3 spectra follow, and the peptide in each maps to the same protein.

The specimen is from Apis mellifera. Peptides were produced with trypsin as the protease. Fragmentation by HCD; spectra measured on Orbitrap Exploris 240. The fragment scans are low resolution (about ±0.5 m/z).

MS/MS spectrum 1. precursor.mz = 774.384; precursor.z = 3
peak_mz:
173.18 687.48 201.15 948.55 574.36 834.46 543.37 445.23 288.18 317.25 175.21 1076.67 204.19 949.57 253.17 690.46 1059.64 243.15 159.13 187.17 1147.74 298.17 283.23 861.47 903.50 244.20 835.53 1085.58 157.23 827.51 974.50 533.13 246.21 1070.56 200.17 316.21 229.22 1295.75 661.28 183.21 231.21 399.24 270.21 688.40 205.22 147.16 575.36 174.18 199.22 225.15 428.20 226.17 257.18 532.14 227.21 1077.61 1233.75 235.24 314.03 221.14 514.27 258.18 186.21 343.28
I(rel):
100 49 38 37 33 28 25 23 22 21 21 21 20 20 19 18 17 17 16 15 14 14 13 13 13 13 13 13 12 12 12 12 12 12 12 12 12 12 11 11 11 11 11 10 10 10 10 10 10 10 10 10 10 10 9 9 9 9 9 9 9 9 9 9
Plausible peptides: {"TVSSDKNELEAAQNFLEQAAR": 0.99}
Labelled peaks: a2+ 173.18, y6+ 687.48, b2+ 201.15, y8+ 948.55, y5+ 574.36, y7+ 834.46, b10-H2O++ 543.37, y4+ 445.23, b3+ 288.18, y3+ 317.25, y1+ 175.21, y9+ 1076.67, y8+ isotope 949.57, y3++ 159.13, y10+ 1147.74, b8+ 861.47, y7+ isotope 835.53, b10-H2O+ 1085.58, b9+ 974.50, y2+ 246.21, y2-NH3+ 229.22, b2-H2O+ 183.21, b3-H2O+ 270.21, y6+ isotope 688.40, y5+ isotope 575.36, y9+ isotope 1077.61

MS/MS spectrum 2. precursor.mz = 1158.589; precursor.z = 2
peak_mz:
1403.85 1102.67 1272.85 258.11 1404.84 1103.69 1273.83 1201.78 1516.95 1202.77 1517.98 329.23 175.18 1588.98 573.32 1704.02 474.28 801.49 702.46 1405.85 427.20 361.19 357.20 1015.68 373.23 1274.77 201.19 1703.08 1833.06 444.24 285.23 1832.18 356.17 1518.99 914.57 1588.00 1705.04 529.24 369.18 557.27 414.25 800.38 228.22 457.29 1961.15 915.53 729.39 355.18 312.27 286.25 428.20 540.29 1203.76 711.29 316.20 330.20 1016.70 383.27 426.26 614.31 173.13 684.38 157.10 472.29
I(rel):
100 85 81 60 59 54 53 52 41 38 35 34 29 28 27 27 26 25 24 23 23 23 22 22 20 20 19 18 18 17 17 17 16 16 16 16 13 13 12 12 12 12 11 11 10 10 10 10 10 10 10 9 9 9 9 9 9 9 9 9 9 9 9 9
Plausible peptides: {"AEGVQEDALMAVSTLVEVLGER": 0.99}
Labelled peaks: y13+ 1403.85, y10+ 1102.67, y12+ 1272.85, b3+ 258.11, y13+ isotope 1404.84, y10+ isotope 1103.69, y12+ isotope 1273.83, y11+ 1201.78, y14+ 1516.95, y11+ isotope 1202.77, y14+ isotope 1517.98, a4+ 329.23, y1+ 175.18, y5+ 573.32, y4+ 474.28, y7+ 801.49, y6+ 702.46, y3+ 361.19, b4+ 357.20, y9+ 1015.68, b2+ 201.19, y16+ 1703.08, y8+ 914.57, y15+ 1588.00, b8+ 800.38, a5+ or y4-NH3+ 457.29, y8+ isotope 915.53, b7+ 729.39, b7-H2O+ 711.29, y9+ isotope 1016.70, b6+ 614.31, a2+ 173.13, y6-H2O+ 684.38, y1-H2O+ 157.10

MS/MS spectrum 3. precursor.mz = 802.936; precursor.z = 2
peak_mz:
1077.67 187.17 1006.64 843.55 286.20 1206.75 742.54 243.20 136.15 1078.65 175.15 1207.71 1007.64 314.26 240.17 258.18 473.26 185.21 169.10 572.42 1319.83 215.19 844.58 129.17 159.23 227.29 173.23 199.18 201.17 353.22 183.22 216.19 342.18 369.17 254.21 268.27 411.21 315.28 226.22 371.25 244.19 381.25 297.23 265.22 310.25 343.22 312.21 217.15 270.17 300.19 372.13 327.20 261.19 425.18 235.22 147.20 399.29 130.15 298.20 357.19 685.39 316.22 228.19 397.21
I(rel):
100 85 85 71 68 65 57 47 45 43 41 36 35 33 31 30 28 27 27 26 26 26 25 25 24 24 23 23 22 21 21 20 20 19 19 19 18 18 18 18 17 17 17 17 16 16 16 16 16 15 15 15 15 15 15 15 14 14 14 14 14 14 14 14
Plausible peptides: {"EGVLEAYTGIVQGLR": 0.99}
Labelled peaks: y10+ 1077.67, b2+ 187.17, y9+ 1006.64, y8+ 843.55, b3+ 286.20, y11+ 1206.75, y7+ 742.54, imm(Y) 136.15, y10+ isotope 1078.65, y1+ 175.15, y11+ isotope 1207.71, y9+ isotope 1007.64, a3+ 258.18, y4+ 473.26, b2-H2O+ 169.10, y5+ 572.42, y12+ 1319.83, y8+ isotope 844.58, a2+ 159.23, b3-H2O+ 268.27, a4+ 371.25, b4-H2O+ 381.25, y2-H2O+ 270.17, y3-H2O+ 327.20, b4+ 399.29, y6+ 685.39

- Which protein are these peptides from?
  Importin subunit beta-1 isoform X1 (LOC410447, A0A7M7GQZ3).

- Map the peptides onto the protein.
  TVSSDKNELEAAQNFLEQAAR (17-37), AEGVQEDALMAVSTLVEVLGER (628-649), EGVLEAYTGIVQGLR (770-784).

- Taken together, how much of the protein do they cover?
  covered=58; length=906 residues; coverage=6%